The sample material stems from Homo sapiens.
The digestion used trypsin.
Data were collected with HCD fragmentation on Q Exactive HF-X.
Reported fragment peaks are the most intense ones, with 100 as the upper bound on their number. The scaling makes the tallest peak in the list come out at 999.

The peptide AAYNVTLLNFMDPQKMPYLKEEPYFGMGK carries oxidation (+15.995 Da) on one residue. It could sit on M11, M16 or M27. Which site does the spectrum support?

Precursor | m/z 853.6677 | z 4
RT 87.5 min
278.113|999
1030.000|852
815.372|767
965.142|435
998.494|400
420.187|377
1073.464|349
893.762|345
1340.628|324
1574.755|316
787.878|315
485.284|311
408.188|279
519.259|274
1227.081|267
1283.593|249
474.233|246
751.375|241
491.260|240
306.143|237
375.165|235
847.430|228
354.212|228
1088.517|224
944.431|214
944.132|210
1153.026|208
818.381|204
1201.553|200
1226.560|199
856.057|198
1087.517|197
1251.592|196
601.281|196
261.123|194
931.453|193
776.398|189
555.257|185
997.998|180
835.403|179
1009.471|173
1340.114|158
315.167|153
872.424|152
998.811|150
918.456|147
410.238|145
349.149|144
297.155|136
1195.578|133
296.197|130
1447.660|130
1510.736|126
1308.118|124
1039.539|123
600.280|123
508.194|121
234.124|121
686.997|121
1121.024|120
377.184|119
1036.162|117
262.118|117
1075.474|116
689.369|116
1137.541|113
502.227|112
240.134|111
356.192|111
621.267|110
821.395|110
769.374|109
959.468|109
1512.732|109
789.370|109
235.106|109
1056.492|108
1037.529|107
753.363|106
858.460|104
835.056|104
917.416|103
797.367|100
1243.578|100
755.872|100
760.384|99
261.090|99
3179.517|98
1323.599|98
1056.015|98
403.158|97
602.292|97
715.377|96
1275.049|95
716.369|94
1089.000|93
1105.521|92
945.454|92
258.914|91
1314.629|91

The site is M27, that is, AAYNVTLLNFMDPQKMPYLKEEPYFGM[Oxidation]GK. y(7) at 815.372, y(9) at 1073.464 and y(13) at 1574.755 can be explained by M27 but not by M16. For y(7) at 815.372, y(17)++ at 1030.000 and y(9) at 1073.464, M27 gives a match and placement on M11 gives none.

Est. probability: 99%
Peak annotations: 278.113 [YN internal], 1030.000 [y(17)++], 815.372 [y(7)], 965.142 [y(24)+++], 998.494 [y(17)-CH4SO++ isotope], 420.187 [b(4)], 1073.464 [y(9)], 893.762 [y(22)+++], 1574.755 [y(13)], 787.878 [y(13)++], 408.188 [y(4)], 519.259 [b(5)], 1283.593 [y(21)++], 751.375 [y(7)-CH4SO], 491.260 [a(5)], 306.143 [b(3)], 354.212 [PQK internal], 944.431 [y(8)], 1153.026 [y(19)++], 1201.553 [y(10)], 1226.560 [y(20)++], 856.057 [y(21)+++], 1087.517 [y(18)++], 1251.592 [y(21)-CH4SO++], 601.281 [y(10)++], 261.123 [PY internal], 931.453 [y(23)+++], 555.257 [y(5)], 997.998 [y(17)-CH4SO++], 1340.114 [y(22)++], 315.167 [NVT internal], 349.149 [AYN internal], 297.155 [NVT-H2O internal], 234.124 [NF-CO internal], 686.997 [y(17)+++], 377.184 [YNV internal], 1036.162 [y(26)+++], 262.118 [NF internal], 502.227 [b(5)-NH3], 959.468 [b(17)-NH3++], 235.106 [AY internal], 760.384 [PYLKEE internal], 403.158 [b(4)-NH3], 602.292 [b(6)-H2O], 715.377 [b(7)-H2O], 716.369 [b(7)-NH3], 1314.629 [y(11)]